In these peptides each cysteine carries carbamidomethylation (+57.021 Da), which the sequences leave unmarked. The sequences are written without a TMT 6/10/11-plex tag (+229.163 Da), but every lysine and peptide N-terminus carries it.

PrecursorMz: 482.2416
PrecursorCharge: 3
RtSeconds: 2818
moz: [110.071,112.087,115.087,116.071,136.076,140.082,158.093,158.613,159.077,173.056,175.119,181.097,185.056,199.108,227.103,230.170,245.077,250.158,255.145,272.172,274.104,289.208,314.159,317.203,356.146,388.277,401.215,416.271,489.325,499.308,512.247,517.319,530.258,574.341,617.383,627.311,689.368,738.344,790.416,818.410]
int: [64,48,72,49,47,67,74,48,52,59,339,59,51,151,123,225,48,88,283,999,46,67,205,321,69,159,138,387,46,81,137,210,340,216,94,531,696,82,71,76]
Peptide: SVTGDEPEEPR
Confidence: 0.99
Modifications: only the fixed ones; Theoretical neutral mass: 1443.7044 Da; Explained intensity: 91%; Bonds covered: 10 of 10; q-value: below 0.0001; Order not shown by the fragments: none
Ions assigned:
112.09 R-NH3 immonium
158.09 y1-NH3
159.08 internal TG
173.06 internal GD
175.12 y1
199.11 internal EP-CO
227.10 internal EP
230.17 tag ion
245.08 internal DE
255.15 y2-NH3
272.17 y2
274.10 internal TGD
289.21 a1
314.16 y5++
317.20 b1
356.15 internal EPE
388.28 a2
401.22 y3
416.27 b2
489.33 a3
499.31 b3-H2O
512.25 y4-H2O
517.32 b3
530.26 y4
574.34 b4
627.31 y5
689.37 b5
738.34 y6-H2O
790.42 a6
818.41 b6

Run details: The sample is from Drosophila melanogaster. Conditions of this sample: extract: iPOND streptavidin pull-down of EdU-labelled nascent chromatin; multiplexed conditions: EdU pulse and thymidine chase replicates. Enzyme: trypsin. Fragmented by HCD.